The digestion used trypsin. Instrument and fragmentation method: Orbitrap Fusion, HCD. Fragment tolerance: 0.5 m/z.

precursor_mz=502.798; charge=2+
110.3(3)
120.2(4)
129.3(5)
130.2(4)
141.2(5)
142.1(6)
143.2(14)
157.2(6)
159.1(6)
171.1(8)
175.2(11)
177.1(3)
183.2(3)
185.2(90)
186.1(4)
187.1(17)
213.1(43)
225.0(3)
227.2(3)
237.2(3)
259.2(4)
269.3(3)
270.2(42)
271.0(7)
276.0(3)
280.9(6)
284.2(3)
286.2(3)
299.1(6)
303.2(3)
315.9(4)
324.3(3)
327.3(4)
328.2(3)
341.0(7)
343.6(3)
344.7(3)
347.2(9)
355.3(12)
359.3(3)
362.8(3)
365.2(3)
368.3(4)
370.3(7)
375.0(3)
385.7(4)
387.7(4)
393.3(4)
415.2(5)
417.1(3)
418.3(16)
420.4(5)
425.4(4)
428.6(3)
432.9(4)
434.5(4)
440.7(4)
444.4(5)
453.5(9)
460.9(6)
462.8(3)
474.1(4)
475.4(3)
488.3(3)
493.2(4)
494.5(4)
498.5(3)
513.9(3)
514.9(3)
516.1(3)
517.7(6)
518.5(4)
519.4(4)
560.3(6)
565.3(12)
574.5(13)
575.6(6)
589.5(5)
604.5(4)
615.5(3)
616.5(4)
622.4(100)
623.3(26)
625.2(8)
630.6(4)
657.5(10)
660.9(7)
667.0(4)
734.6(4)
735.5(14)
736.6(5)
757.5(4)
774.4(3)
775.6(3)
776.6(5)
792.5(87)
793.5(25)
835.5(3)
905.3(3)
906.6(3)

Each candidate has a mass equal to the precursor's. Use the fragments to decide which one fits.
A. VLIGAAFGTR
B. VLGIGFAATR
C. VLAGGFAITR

B
In terms of matched b and y ions, the counts are 7 for A, 14 for B and 9 for C.

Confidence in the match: 99%
Identified fragments:
y6+ 622.4
a2+ 185.2
y8+ 792.5
b2+ 213.1
b3+ 270.2
y6+ M+1 623.3
y8+ M+1 793.5
y4+ 418.3
y7+ 735.5
y5+ 565.3
a4+ 355.3
y1+ 175.2
y3+ 347.2
y9++ 453.5
y1-H2O+ 157.2
y7+ M+1 736.6
imm(F) 120.2
y2-NH3+ 259.2
y8-H2O+ 774.4